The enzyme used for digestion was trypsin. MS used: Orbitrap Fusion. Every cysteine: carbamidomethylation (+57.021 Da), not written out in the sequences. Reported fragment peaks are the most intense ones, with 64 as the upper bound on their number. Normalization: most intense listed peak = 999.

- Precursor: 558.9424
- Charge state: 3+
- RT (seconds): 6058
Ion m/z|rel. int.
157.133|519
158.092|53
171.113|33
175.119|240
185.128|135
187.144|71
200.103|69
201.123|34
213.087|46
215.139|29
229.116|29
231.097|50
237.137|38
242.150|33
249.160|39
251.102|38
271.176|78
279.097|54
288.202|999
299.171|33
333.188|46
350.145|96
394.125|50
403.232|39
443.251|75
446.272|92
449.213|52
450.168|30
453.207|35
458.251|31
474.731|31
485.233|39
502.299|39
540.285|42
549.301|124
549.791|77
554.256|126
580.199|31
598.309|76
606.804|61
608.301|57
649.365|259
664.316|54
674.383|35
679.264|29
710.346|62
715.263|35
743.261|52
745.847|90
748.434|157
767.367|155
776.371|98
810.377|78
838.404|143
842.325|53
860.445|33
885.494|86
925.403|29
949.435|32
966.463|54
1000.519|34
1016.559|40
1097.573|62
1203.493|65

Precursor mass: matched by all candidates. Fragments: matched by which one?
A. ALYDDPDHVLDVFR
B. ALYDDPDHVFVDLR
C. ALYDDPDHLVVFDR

B (ALYDDPDHVFVDLR).

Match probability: 99%
Explained peaks:
m/z 288.202: y2
m/z 157.133: a2
m/z 649.365: y5
m/z 175.119: y1
m/z 748.434: y6
m/z 185.128: b2
m/z 350.145: internal PDH
m/z 745.847: y12++
m/z 885.494: y7
m/z 271.176: y2-NH3
m/z 443.251: y7++
m/z 1097.573: y9
m/z 606.804: y10++
m/z 279.097: internal YD
m/z 664.316: y11++
m/z 158.092: y1-NH3
m/z 449.213: internal PDHV
m/z 394.125: internal YDD
m/z 213.087: internal DP
m/z 540.285: y9-H2O++
m/z 502.299: y4
m/z 403.232: y3
m/z 251.102: internal YD-CO
m/z 201.123: internal DL-CO
m/z 1000.519: y8
m/z 229.116: internal DL
Likely also present: AGAVADILQAGGVTYDR [z=3] - b3 200.103, b4 299.171, y3 453.207, b6 485.233, y4 554.256, y6 710.346, y7 767.367, y8 838.404, y9 966.463